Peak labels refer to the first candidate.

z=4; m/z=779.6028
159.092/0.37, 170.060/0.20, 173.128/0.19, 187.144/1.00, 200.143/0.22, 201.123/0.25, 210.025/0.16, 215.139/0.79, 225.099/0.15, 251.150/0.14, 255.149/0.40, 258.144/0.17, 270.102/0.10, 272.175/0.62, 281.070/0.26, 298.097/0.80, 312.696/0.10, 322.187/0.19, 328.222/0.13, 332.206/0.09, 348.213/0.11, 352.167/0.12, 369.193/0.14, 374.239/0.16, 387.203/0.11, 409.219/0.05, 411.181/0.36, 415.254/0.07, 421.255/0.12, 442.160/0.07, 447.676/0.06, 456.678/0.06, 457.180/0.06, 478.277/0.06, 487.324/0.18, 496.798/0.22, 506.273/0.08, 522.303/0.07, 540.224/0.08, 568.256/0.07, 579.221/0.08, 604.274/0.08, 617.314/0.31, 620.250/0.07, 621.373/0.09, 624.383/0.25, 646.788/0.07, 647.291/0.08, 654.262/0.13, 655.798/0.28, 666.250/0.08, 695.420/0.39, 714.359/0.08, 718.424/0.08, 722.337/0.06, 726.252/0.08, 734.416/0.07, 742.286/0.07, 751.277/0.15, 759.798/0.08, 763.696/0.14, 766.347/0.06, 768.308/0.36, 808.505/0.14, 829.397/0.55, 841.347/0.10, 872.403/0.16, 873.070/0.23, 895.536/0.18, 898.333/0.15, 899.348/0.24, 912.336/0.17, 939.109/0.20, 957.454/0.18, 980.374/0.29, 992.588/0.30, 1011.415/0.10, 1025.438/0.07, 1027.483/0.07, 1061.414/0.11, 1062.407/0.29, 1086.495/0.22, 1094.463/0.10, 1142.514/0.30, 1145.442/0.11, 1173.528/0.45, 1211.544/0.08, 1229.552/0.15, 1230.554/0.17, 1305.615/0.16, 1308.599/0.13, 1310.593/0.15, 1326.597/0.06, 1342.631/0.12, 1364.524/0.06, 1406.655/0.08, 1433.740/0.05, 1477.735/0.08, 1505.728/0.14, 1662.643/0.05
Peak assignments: b2 at 298.097, y6 at 695.420, b3 at 411.181, b6 at 768.308, y9 at 992.588, b15 2+ at 980.374, b8 at 1062.407, y5 at 624.383, b7 at 899.348, y9 2+ at 496.798, int. IAH at 322.187, y4 at 487.324, y8 at 895.536, y2-NH3 at 258.144, y3 at 374.239, b6-NH3 at 751.277, y7 at 808.505, b5 at 654.262, int. AHLV at 421.255, b9-H2O at 1145.442, y6 2+ at 348.213, y5 2+ at 312.696, a2 at 270.102, b12 2+ at 759.798, int. PSIAH at 506.273, int. HYYD at 579.221, b4 at 540.224, int. YYD at 442.160, int. HLVQ at 478.277, y12 at 1433.740, int. SIAH at 409.219
Match: C(+57.02)HLENNMYTMSHYYDYPSIAHLVQK via the M+1 peak [90%]
PTMs: carbamidomethylation on C1; Chemical formula: C138H200N36O41S3; Monoisotopic mass: 3113.3834 Da; Bond coverage: 17 of 24; Neutral mass: 3114.382 Da (M+1 peak); Residues the ladder does not order: C1-H2, T9-H12, Y14-D15, V23-K25

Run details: Sample origin: Salmo salar. The sample: material: blood plasma. Enzymatic digestion was performed using trypsin. Acquisition instrument: Q Exactive.